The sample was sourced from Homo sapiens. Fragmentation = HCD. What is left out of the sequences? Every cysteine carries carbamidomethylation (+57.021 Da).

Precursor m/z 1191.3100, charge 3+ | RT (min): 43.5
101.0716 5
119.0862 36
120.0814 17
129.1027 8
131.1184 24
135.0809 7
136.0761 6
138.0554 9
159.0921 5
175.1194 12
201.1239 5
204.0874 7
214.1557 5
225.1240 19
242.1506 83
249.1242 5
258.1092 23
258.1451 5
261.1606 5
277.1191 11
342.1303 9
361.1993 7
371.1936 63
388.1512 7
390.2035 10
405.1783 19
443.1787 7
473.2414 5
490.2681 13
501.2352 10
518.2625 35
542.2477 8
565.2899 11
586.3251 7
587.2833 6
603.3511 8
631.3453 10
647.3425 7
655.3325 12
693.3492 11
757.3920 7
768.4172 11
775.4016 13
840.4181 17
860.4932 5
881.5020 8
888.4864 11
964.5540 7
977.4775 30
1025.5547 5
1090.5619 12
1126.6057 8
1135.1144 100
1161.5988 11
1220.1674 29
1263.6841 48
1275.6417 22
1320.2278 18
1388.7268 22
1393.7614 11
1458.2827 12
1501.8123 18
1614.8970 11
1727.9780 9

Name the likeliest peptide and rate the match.
TEGKIQEFLSGLPEDTVLLLLNAIHFQGFWR
Probability: 99%

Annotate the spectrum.
y1 at 175.1194, y2 at 361.1993, y4 at 565.2899, y5 at 693.3492, y6 at 840.4181, y7 at 977.4775, y8 at 1090.5619, y9 at 1161.5988, y10 at 1275.6417, y11 at 1388.7268, y12 at 1501.8123, y13 at 1614.8970, y14 at 1727.9780, y16²⁺ at 964.5540, y19²⁺ at 1135.1144, y21²⁺ at 1220.1674, y22²⁺ at 1263.6841, y23²⁺ at 1320.2278, y24²⁺ at 1393.7614, y25²⁺ at 1458.2827, y19-NH3²⁺ at 1126.6057, LS internal at 201.1239, IQ-CO internal at 214.1557, IQ internal at 242.1506, EF-CO internal at 249.1242, QE internal at 258.1092, LSG internal at 258.1451, FL internal at 261.1606, EF internal at 277.1191, PED internal at 342.1303, IQE internal at 371.1936, EFL internal at 390.2035, QEF internal at 405.1783, PEDT internal at 443.1787, IQEF internal at 518.2625, PEDTV internal at 542.2477, PEDTVL internal at 655.3325, immonium Q at 101.0716, immonium F at 120.0814, immonium W at 159.0921